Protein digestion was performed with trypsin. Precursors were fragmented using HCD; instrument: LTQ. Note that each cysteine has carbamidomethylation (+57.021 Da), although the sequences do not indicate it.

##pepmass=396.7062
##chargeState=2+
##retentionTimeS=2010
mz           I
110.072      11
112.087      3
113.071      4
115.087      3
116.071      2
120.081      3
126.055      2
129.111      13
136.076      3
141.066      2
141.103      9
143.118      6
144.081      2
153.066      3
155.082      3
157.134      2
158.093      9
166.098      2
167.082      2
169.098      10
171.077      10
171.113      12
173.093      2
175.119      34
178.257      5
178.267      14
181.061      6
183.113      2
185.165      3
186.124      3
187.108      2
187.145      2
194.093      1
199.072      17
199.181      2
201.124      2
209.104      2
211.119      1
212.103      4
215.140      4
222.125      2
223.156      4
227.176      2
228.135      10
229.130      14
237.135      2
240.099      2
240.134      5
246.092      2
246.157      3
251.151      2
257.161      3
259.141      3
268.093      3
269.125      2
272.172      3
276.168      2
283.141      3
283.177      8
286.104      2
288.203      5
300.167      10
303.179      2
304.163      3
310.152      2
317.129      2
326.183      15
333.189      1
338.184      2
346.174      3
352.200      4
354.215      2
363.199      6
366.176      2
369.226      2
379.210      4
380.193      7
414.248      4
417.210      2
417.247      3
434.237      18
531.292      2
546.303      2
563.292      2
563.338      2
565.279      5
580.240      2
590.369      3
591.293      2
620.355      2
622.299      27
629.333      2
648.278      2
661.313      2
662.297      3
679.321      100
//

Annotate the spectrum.
112.087: immonium R-NH3
143.118: a2
158.093: y1-NH3
171.113: b2
175.119: y1
228.135: b3
246.092: internal GGM
259.141: y2-NH3
276.168: y2
283.141: y5²⁺
317.129: internal GGMA
346.174: y3-NH3
363.199: y3
417.210: y4-NH3
434.237: y4
565.279: y5
622.299: y6
661.313: y7-H2O
662.297: y7-NH3
679.321: y7

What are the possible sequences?
IGGMASTR
Reliability: confident, 99%

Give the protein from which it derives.
D-lactate dehydrogenase (cytochrome) (dld, Q2K6G3), residues 151 to 158.

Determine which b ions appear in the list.
b2 and b3.

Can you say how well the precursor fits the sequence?
Theoretical m/z = 396.7053, thus error = +2.4 ppm.

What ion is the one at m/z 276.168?
The annotation at m/z 276.168 is y2, which stands for the last 2 residues (TR), charge 1+.